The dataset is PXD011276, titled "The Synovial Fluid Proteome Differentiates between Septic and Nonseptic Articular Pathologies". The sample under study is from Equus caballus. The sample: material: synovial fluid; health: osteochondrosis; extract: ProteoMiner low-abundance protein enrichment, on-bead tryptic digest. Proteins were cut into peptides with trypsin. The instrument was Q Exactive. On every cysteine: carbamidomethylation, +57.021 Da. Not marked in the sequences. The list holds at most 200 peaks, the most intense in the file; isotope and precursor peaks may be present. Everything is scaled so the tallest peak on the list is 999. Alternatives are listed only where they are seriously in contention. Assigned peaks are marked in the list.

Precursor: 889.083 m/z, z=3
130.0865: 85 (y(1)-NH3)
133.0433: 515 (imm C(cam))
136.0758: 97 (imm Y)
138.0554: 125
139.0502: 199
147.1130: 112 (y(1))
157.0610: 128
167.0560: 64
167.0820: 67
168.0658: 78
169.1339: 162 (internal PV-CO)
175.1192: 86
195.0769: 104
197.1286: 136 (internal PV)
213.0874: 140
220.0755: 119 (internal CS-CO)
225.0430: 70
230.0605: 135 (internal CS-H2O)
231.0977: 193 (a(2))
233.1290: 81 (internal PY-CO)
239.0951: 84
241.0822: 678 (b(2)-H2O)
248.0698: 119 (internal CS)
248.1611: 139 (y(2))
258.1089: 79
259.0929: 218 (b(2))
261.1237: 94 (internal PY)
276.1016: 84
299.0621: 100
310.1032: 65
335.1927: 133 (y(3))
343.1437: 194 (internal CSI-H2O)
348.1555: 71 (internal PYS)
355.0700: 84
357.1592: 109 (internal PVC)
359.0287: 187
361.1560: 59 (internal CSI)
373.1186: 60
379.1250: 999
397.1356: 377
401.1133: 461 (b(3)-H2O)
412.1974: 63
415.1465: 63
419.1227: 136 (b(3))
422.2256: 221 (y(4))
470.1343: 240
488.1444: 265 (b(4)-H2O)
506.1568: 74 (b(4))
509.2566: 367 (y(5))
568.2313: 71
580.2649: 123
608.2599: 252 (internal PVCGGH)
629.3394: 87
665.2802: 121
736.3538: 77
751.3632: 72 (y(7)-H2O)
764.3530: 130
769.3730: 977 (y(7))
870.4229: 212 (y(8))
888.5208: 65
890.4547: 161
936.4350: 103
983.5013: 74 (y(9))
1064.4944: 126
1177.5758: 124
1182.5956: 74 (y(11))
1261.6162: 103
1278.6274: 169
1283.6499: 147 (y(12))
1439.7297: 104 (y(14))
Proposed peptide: EECSIPVCGGHGVTAQLTPYSSSTK (near certain, 99%)
Mods: only the fixed ones
Elemental formula: C111H177N31O41S2
Backbone bonds with an ion: 14 of 24
Taxon: Equus caballus